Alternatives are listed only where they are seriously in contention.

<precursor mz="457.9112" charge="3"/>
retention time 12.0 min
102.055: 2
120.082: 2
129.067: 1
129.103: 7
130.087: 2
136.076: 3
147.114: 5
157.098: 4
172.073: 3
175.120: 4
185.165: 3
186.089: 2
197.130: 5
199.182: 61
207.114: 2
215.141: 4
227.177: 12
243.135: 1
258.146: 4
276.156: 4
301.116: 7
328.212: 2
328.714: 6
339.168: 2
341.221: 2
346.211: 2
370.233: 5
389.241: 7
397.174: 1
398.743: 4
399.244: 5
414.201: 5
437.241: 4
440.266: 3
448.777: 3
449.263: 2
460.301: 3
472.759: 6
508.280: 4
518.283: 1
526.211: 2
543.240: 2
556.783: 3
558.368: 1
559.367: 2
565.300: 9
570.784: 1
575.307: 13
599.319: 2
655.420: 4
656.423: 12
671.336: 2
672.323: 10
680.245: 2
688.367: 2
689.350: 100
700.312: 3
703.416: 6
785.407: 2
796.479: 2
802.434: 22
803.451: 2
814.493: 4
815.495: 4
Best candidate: EINAAYIEHRR
Estimated confidence: fairly high, 90%
Modified residues: none
Chemical formula: C59H94N20O18
Theoretical neutral mass: 1370.7055 Da
Precursor mass error: +4.6 ppm
Explained intensity: 10%
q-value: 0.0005
Taxon: Acididesulfobacillus acetoxydans
Stretches of unproven order: E1-I2, Y6-R10
Peak annotations: 102.055 is a1, 136.076 is imm Y, 175.120 is y1, 215.141 is a2, 243.135 is b2, 339.168 is b3-H2O, 437.241 is y6++, 472.759 is y7++, 508.280 is y8++, 556.783 is y9-NH3++, 565.300 is y9++
Probably co-isolated: LINGELEK [z=2] - 147.114 is y1, 227.177 is b2, 276.156 is y2, 341.221 is b3, 389.241 is y3, 518.283 is y4, 575.307 is y5, 689.350 is y6, 802.434 is y7

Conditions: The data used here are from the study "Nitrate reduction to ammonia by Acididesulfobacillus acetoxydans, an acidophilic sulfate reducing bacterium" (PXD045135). Organism(s): Acididesulfobacillus acetoxydans. Protease: trypsin. MS2 spectra: HCD, acquired on Orbitrap Exploris 480.